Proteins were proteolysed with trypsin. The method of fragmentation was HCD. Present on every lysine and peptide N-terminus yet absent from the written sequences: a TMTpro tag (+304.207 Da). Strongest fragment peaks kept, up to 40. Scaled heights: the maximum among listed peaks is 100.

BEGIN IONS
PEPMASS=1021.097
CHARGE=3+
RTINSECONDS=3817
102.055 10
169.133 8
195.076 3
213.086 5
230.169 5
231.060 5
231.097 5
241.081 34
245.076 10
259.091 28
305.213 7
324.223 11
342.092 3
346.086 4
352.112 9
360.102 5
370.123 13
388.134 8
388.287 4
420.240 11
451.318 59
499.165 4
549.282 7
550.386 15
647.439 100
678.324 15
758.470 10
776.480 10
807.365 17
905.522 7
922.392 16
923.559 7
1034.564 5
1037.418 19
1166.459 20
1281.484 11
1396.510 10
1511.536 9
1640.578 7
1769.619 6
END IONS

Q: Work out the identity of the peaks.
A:
- y1, 451.318
- y2, 550.386
- y3, 647.439
- y3^2+, 324.223
- y4, 776.480
- y5, 905.522
- y6, 1034.564
- b1, 420.240
- b2, 549.282
- b3, 678.324
- b4, 807.365
- b5, 922.392
- b6, 1037.418
- b7, 1166.459
- b8, 1281.484
- b9, 1396.510
- b10, 1511.536
- b11, 1640.578
- b12, 1769.619
- y4-18, 758.470
- internal DD, 231.060
- internal EE-28, 231.097
- internal EE-18, 241.081
- internal ED, 245.076
- internal EE, 259.091
- internal EDD-18, 342.092
- internal DDD, 346.086
- internal EDD, 360.102
- internal EEE-18, 370.123
- internal EEE, 388.134
- imm E, 102.055
- intact tag, 305.213

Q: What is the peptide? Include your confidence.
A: DEEEDDEDDDEEEEEEEPVK [99%]

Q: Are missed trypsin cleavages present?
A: No.

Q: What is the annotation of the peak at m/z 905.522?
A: For m/z 905.522, the assignment is y5: the last 5 residues (EEPVK), charge 1+.